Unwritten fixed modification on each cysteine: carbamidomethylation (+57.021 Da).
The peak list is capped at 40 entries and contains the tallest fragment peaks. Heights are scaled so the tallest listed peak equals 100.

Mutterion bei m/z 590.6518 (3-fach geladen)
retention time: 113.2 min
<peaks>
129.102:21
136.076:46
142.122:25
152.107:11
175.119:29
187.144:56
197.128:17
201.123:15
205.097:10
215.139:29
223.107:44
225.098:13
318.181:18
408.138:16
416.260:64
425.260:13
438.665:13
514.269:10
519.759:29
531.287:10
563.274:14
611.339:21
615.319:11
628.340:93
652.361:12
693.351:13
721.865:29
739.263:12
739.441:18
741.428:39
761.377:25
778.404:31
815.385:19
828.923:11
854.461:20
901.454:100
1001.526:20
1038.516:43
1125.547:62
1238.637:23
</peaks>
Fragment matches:
- y(1) +R, 175.12
- y(3) +LQ, 416.26
- y(4) +D, 531.29
- y(5) +P, 628.34
- y(6) +L, 741.43
- y(7) +C, 901.45
- y(8) +H, 1038.52
- y(8)++, 519.76
- y(9) +S, 1125.55
- y(9)++, 563.27
- y(10) +L, 1238.64
- y(11)++ +F, 693.35
- y(12)++ +G, 721.87
- y(13)++ +L, 778.40
- y(14)++ +T, 828.92
- b(2) +LT, 215.14
- b(2)-H2O, 197.13
- a(2), 187.14
- int. LS, 201.12
- int. GF, 205.10
- int. SH, 225.10
- int. LGF, 318.18
Match: LTLGFLSHCLPDLQR
Conf.: confident, 99%
Precursor error: +2.3 ppm | Cleavages seen: 13 of 14 | Protein match: BLOC1S6 (MEDL_50677, A0A8S3U400) | Taxon: Mytilus edulis | Observed mass: 1768.934 Da | Order taken from the database: L13-Q14
Further peaks fit a co-eluting peptide: SYYEDLFDKWHIR [z=3] - y(3) 425.26, y(4) 611.34, y(6) 854.46, y(7) 1001.53

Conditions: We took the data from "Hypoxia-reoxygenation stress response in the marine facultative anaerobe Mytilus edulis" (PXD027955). The sample is from Mytilus edulis. Recorded for this sample: material: digestive gland mitochondria; extract: phosphoprotein enrichment; treatment: hypoxia-reoxygenation (10 min anoxia, 15 min reoxygenation). Proteolysis: trypsin. Tandem mass spectra were obtained on Q Exactive.